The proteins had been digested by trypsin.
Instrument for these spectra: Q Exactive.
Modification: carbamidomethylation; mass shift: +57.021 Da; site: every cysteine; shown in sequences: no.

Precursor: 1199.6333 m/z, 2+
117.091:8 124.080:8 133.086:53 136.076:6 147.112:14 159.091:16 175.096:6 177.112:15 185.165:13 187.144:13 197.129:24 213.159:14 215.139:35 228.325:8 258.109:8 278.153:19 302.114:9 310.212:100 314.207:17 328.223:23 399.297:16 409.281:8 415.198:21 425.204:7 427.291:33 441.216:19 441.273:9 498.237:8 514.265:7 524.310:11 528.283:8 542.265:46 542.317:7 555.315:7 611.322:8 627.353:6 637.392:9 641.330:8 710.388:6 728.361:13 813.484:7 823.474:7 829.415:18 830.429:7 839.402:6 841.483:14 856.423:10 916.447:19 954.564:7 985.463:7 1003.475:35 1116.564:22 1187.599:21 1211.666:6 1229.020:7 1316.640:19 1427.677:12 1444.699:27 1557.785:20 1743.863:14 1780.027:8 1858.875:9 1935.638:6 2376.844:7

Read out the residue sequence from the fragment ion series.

The precursor, m/z 1199.6333 with charge state 2+, has neutral mass 2397.252 Da.

Here is the y series, read from the C-terminus and starting from water plus a proton (19.018):
y1 147.112: +128.094 = K
y2 278.153: +131.041 = M
y3 441.216: +163.063 = Y
y4 542.265: +101.049 = T
y5 641.330: +99.065 = V
y6 728.361: +87.031 = S
y7 829.415: +101.054 = T
y8 916.447: +87.032 = S
y9 1003.475: +87.028 = S
y10 1116.564: +113.089 = L/I
y11 1187.599: +71.035 = A
y12 1316.640: +129.041 = E
y13 1444.699: +128.059 = Q
y14 1557.785: +113.086 = L/I
y15 1743.863: +186.078 = W
y16 1858.875: +115.012 = D
From the final y ion to the whole peptide (MH+): 539.38 = a gap (residues unknown)

b ladder (N-terminus first), start = proton (1.007):
b2 215.139: +214.132 = a gap that fits L/I + T (order open)
b3 328.223: +113.084 = L/I
b4 427.291: +99.068 = V
b? 841.483: +414.192 = a gap (residues unknown)
b? 954.564: +113.081 = L/I
b? 1211.666: +257.102 = a gap that fits A + W, or C(+57.02) + P, or E + Q (order open)

Joining the ladders at b 427.291 and y 1858.875: 113.10 = L/I

From these steps alone: <214.132>LVLDWLQEALSSTSVTYMK. L stands for leucine or isoleucine, which have the same mass.

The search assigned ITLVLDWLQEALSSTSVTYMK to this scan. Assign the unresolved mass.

The gap of 214.132 is IT, calculated 214.132.
Whole peptide: calculated 2397.250 Da, measured 2397.252.

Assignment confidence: 0.99
Ion assignments:
136.076 imm. Y
147.112 y1
159.091 imm. W
185.165 int(LV-28)
187.144 a2
197.129 b2-18
213.159 int(LV)
215.139 b2
258.109 int(QE)
278.153 y2
302.114 int(DW)
310.212 b3-18
314.207 int(TLV)
328.223 b3
399.297 a4
409.281 b4-18
415.198 int(LDW)
427.291 b4
441.216 y3
441.273 int(LVLD)
514.265 int(VLDW)
528.283 int(LDWL)
542.265 y4
637.392 b6-18
641.330 y5
728.361 y6
813.484 a7
823.474 b7-18
829.415 y7
841.483 b7
916.447 y8
954.564 b8
985.463 y9-18
1003.475 y9
1116.564 y10
1187.599 y11
1211.666 b10
1316.640 y12
1427.677 y13-17
1444.699 y13
1557.785 y14
1743.863 y15
1858.875 y16